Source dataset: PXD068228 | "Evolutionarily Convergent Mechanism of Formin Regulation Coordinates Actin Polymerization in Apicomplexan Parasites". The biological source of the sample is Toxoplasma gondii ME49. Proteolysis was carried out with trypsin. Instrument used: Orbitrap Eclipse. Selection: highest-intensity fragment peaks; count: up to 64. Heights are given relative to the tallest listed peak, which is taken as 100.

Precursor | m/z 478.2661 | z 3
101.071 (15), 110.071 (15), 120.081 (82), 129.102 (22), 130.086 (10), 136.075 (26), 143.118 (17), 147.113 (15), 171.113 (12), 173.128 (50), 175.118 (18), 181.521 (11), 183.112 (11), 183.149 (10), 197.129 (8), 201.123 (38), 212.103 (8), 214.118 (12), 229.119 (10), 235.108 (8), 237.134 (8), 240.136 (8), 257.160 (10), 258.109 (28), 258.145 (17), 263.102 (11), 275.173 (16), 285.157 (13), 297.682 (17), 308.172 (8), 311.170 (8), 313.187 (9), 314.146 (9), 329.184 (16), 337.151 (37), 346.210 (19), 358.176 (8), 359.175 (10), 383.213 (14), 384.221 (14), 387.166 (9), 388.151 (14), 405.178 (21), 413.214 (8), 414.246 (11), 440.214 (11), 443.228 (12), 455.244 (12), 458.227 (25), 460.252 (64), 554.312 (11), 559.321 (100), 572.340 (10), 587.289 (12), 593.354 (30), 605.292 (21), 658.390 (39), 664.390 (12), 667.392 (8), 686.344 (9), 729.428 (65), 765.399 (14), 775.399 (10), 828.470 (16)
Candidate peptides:
1) SLQEFVAVVNAQK (prob. 0.99)
Modifications: none
Chemical formula: C64H105N17O20
Error: +3.0 ppm
Matched intensity: 68%
Bonds covered: 11 of 12
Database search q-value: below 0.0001
Protein match: GYF domain-containing protein (TGME49_298610, A0A125YK80)
Protein's organism: Toxoplasma gondii
Neutral mass: 1431.776 Da
Order not shown by the fragments: S1-L2
Peaks accounted for: 101.071 is immonium Q | 120.081 is immonium F | 129.102 is y1-H2O | 130.086 is y1-NH3 | 143.118 is internal-VA-CO | 147.113 is y1 | 171.113 is internal-VA | 173.128 is a2 | 183.112 is b2-H2O | 201.123 is b2 | 214.118 is internal-VN | 257.160 is y2-H2O | 258.109 is internal-QE | 258.145 is y2-NH3 | 275.173 is y2 | 285.157 is internal-VNA | 311.170 is b3-H2O | 313.187 is internal-VVN | 314.146 is internal-NAQ | 329.184 is b3 | 346.210 is y3 | 387.166 is internal-QEF-H2O | 405.178 is internal-QEF | 413.214 is internal-VNAQ | 440.214 is b4-H2O | 443.228 is y4-NH3 | 458.227 is b4 | 460.252 is y4 | 559.321 is y5 | 587.289 is b5-H2O | 605.292 is b5 | 658.390 is y6 | 686.344 is b6-H2O | 729.428 is y7 | 775.399 is b7